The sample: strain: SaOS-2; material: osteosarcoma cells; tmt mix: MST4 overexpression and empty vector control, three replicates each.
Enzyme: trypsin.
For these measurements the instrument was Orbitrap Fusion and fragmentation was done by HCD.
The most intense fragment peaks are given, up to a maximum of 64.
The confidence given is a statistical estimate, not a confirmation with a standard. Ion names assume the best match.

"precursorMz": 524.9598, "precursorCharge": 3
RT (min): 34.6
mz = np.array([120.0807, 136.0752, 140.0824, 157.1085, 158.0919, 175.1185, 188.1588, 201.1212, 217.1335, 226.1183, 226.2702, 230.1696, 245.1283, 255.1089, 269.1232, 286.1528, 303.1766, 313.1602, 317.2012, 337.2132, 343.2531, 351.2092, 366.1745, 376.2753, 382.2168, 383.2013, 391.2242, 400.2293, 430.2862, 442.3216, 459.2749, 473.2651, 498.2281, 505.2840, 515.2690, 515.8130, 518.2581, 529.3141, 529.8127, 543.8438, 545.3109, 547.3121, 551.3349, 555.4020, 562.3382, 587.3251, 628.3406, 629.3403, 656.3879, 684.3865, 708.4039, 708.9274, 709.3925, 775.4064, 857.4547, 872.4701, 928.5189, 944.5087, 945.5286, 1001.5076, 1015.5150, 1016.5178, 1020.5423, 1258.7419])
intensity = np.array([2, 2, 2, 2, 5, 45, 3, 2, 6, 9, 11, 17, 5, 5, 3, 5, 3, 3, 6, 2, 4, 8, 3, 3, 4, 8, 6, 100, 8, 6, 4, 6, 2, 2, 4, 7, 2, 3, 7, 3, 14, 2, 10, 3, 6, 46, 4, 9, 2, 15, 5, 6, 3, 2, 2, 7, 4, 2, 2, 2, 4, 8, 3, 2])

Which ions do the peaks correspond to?
175.1185: y1+, 303.1766: y2+, 400.2293: y3+, 628.3406: y5+, 775.4064: y6+, 317.2012: b1+, 430.2862: b2+, 545.3109: b3+, 351.2092: b4++, 945.5286: b6+, 473.2651: b6++, 529.8127: b7++, 587.3251: b8++, 157.1085: y1-H2O+, 158.0919: y1-NH3+, 286.1528: y2-NH3+, 382.2168: y3-H2O+, 383.2013: y3-NH3+, 498.2281: y4-NH3+, 684.3865: b4-NH3+, 391.2242: b5-NH3++, 217.1335: int PF-CO, 226.1183: int PQ, 245.1283: int PF, 120.0807: Imm-F, 230.1696: tag ion

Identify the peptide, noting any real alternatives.
[+229.1629]-SIDRPFIDPQR
Confidence in the match: near certain

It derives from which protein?
Vacuolar protein sorting-associated protein 18 homolog (VPS18, Q9P253), residues 954 to 964.